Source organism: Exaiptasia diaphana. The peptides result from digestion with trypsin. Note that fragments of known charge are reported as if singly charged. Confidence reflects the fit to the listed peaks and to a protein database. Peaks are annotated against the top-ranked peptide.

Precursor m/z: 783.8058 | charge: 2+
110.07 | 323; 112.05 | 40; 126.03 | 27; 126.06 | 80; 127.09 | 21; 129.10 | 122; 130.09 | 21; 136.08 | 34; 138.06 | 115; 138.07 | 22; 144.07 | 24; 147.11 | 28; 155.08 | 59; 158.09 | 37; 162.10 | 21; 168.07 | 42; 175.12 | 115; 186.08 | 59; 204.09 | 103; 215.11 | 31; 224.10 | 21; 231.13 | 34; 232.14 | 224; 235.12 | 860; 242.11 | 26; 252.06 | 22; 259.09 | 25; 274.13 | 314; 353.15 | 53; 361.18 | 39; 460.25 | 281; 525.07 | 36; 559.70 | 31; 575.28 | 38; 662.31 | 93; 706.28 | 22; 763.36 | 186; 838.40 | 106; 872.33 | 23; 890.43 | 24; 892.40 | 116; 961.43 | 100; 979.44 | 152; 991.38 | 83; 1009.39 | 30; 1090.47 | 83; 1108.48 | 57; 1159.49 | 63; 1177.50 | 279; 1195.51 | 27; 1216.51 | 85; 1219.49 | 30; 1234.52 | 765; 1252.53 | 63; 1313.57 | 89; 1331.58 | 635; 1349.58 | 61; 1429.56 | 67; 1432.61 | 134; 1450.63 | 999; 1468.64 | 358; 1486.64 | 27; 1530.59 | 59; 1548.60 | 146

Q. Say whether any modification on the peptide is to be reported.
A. The answer is yes: phosphorylation on S4.

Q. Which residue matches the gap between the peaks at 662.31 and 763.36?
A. A residue mass of 101.05, that of threonine (T), matches the observed gap of 101.05.

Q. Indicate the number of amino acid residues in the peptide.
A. The peptide has 14 residues.

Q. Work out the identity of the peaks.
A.
110.07,Imm-H
127.09,internal-PG-CO
155.08,internal-PG
158.09,y1-NH3+
175.12,y1+
215.11,y2-NH3+
232.14,y2+
235.12,b2+
274.13,b3-H2O+
361.18,y3+
460.25,y4+
575.28,y5+
662.31,y6+
706.28,b7-H3PO4+
763.36,y7+
892.40,y8+
961.43,y9-H2O+
979.44,y9+
1009.39,b10-H3PO4+
1090.47,y10-H2O+
1108.48,y10+
1177.50,y11-H3PO4+
1234.52,y12-H3PO4+
1331.58,y13-H3PO4+
1429.56,y13+

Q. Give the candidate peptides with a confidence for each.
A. HPGS(ph)ESETSDVEGR
Est. probability: 98%
Other contenders: none

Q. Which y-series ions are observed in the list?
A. y1, y2, y3, y4, y5, y6, y7, y8, y9, y10 and y13.

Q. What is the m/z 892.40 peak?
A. The identity of the m/z 892.40 peak is y8+: the last 8 residues (ETSDVEGR), charge 1+.

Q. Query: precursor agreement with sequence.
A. The mass error is -1.6 ppm, as the calculated m/z is 783.8070.

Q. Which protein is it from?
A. Protein HID1 (A0A913XAC9), residues 619 to 632.